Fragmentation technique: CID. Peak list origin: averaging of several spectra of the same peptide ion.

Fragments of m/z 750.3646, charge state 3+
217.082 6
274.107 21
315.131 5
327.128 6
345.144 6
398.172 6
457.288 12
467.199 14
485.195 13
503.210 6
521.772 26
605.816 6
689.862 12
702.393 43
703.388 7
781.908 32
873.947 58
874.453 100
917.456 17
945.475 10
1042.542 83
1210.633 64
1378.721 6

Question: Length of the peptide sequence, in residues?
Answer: It contains 25 residues.

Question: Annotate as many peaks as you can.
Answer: 457.288 [y4] | 702.393 [y7 +GST] | 874.453 [y9 +GD] | 945.475 [y10 +A] | 1042.542 [y11 +P] | 521.772 [y11++] | 1210.633 [y13 +PA] | 605.816 [y13++] | 1378.721 [y15 +PA] | 689.862 [y15++] | 781.908 [y17++ +PS] | 873.947 [y19++ +PS] | 917.456 [y20++ +S] | 217.082 [b2 +TD] | 274.107 [b3 +G] | 345.144 [b4 +A] | 503.210 [b6 +AS] | 327.128 [b4-H2O] | 398.172 [b5-H2O] | 485.195 [b6-H2O] | 315.131 [int DGAA] | 703.388 [y7 M+1]

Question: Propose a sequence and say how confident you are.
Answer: {"TDGAASPSPSPAPAPAGDGSTPGKR": 0.99}

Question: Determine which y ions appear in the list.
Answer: y4, y7, y9, y10, y11, y13, y15, y17, y19 and y20.

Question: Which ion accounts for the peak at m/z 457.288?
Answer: For m/z 457.288, the assignment is y4: the last 4 residues (PGKR), charge 1+.

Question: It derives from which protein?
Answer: HMG-Y-related protein A (HMGIY2, Q9FYS5), residues 150 to 174.